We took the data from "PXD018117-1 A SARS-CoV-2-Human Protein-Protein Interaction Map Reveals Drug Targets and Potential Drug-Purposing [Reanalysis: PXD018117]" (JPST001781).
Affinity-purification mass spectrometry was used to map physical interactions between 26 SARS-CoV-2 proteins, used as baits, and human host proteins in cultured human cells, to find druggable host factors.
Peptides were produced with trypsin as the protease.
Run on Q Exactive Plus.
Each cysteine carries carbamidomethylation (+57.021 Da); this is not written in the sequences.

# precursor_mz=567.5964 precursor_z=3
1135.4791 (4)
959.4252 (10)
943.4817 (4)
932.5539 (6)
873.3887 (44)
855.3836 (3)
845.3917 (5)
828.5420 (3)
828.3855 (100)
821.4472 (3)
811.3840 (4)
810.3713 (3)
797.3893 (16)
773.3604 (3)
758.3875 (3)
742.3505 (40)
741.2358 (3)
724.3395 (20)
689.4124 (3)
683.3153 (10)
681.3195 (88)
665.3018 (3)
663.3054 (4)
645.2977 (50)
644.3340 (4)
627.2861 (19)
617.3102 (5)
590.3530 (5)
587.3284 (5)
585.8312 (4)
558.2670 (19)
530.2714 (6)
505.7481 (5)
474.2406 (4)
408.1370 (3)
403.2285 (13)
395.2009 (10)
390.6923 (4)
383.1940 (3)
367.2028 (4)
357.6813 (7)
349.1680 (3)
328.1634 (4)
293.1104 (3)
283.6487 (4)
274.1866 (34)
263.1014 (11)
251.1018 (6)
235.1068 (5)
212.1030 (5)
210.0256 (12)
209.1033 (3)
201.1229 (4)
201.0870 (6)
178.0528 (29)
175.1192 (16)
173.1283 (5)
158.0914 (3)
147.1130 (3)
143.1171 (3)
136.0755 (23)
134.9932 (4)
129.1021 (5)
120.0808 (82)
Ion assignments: 120.0808 (imm(F)) | 136.0755 (imm(Y)) | 158.0914 (y1-NH3) | 175.1192 (y1) | 235.1068 (int(FD-CO)) | 251.1018 (int(YS)) | 263.1014 (int(FD)) | 274.1866 (y2) | 283.6487 (y4^2) | 293.1104 (int(YE)) | 395.2009 (b4) | 403.2285 (y3) | 408.1370 (int(DYE)) | 530.2714 (a5) | 558.2670 (b5) | 627.2861 (b6-H2O) | 645.2977 (b6) | 663.3054 (y5-H2O) | 681.3195 (y5) | 724.3395 (b7-H2O) | 742.3505 (b7) | 810.3713 (y6-H2O) | 828.3855 (y6) | 845.3917 (a8) | 855.3836 (b8-H2O) | 873.3887 (b8) | 959.4252 (y7) | 1135.4791 (b10)
Candidate: SGLHYSPMFDYEVR
Confidence: 99%
Precursor error: +0.5 ppm | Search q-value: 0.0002 | Observed mass: 1699.767 Da | Order not shown by the fragments: S1-H4